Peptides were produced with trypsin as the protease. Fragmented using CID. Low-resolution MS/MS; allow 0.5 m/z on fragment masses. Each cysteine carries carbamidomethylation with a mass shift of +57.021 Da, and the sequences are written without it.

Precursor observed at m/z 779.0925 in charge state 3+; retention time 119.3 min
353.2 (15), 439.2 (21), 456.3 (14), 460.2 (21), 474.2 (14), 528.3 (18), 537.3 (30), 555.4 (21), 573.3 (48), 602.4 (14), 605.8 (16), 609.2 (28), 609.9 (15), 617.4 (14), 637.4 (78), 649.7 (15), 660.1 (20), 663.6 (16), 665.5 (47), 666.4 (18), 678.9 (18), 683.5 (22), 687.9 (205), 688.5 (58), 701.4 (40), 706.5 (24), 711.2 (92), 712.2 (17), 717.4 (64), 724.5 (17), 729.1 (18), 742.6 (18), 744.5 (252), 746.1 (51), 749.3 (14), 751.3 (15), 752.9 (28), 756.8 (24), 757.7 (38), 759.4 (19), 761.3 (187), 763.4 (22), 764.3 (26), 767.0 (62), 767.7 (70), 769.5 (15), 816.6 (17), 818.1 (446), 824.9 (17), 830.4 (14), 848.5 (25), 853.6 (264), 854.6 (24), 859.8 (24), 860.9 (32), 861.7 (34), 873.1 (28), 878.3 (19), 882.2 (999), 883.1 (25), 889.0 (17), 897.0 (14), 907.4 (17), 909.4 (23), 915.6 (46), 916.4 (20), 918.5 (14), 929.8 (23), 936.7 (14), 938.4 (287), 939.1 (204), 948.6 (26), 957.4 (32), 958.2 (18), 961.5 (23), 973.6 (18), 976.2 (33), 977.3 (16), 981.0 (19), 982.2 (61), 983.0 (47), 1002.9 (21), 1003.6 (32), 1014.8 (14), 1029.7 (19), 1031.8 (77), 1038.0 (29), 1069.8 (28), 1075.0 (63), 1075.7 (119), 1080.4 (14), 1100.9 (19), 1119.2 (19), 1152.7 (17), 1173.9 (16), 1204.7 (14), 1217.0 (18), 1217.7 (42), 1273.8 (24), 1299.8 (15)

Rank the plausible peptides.
VSSGELGAFITPIDITADK(+8)INR(+10)
ID confidence: 0.99

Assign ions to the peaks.
882.2 y16²⁺; 818.1 y14²⁺; 938.4 y17²⁺; 853.6 y15²⁺; 744.5 y13²⁺; 687.9 y12²⁺; 711.2 y20-H2O³⁺; 1031.8 y19²⁺; 573.3 b6; 701.4 b8; 948.6 y8; 848.5 b9; 1273.8 y11; 961.5 b10; 555.4 b6-H2O; 460.2 b5

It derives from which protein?
Phenylalanine--tRNA ligase beta subunit (pheT, Q9AGR3), residues 401 to 422; the same sequence is also encoded elsewhere (other genes: 4).

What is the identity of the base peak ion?
m/z 882.2 is y16²⁺: the last 16 residues (GAFITPIDITADKINR), charge 2+.

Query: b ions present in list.
b5, b6, b8, b9 and b10.

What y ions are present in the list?
y8, y11, y12, y13, y14, y15, y16, y17 and y19.